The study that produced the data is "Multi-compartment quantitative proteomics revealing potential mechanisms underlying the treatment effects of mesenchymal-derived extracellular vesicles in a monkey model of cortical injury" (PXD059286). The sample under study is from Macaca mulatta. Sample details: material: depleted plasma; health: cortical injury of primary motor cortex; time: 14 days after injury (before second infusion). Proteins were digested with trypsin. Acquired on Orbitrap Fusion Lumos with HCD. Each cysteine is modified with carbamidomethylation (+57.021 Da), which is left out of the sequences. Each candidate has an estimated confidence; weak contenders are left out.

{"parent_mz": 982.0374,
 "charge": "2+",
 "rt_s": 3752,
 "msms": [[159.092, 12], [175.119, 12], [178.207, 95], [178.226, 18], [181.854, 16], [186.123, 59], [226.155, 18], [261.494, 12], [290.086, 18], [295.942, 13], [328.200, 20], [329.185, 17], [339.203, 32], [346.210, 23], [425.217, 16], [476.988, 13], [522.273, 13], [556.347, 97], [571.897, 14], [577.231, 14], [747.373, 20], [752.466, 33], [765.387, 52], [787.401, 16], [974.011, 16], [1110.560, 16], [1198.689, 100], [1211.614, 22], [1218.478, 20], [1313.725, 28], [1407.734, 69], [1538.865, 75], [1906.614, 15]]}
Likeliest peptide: AN[Ammonia-loss]AGKPKDPTFTPVPIQAK
Confidence: doubtful
Peak identities:
- 346.210: y3
- 556.347: y5
- 752.466: y7
- 1198.689: y11
- 1313.725: y12
- 1538.865: y14
- 425.217: b5
- 522.273: b6
- 765.387: b8
- 1110.560: b11
- 1211.614: b12
- 1407.734: b14
- 328.200: y3-H2O
- 329.185: y3-NH3
- 747.373: b8-H2O
- 186.123: int. GK
- 226.155: int. KP
- 339.203: int. PIQ